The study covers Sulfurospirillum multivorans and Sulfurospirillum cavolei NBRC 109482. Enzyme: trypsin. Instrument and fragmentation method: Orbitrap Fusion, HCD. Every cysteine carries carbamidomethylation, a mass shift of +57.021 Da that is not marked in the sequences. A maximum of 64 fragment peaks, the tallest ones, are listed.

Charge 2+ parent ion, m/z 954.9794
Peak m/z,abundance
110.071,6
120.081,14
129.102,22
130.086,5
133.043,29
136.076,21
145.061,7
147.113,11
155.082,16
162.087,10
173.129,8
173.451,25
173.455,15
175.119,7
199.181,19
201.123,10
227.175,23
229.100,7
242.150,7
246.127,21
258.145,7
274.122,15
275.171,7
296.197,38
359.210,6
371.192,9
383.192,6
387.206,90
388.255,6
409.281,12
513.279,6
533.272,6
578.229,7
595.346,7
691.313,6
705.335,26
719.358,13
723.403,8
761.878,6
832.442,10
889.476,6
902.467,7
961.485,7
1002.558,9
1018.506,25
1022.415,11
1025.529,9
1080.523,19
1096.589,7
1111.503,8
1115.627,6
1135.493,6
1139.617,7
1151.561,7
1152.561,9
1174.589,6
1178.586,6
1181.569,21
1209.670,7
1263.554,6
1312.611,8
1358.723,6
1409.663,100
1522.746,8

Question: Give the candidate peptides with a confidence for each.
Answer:
1. ILCLPMYGELSEDIQK	firm

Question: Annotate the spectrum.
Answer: {"y1": 147.113, "y2": 275.171, "y3": 388.255, "y6": 719.358, "y7": 832.442, "y8": 961.485, "y9": 1018.506, "y10": 1181.569, "y11": 1312.611, "y12": 1409.663, "y12(2+)": 705.335, "y13": 1522.746, "y13(2+)": 761.878, "b2": 227.175, "b3": 387.206, "y1-H2O": 129.102, "y1-NH3": 130.086, "y2-NH3": 258.145, "a2": 199.181, "a3": 359.210, "internal-LS-CO": 173.129, "internal-LS": 201.123, "internal-PM": 229.100, "internal-IQ": 242.150, "internal-LC-CO": 246.127, "internal-LC": 274.122, "internal-PMYGE": 578.229, "internal-PMYGEL": 691.313, "immonium C(cam)": 133.043, "immonium Y": 136.076}

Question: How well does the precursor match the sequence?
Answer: The deviation from the calculated m/z of 954.9759 is +3.7 ppm.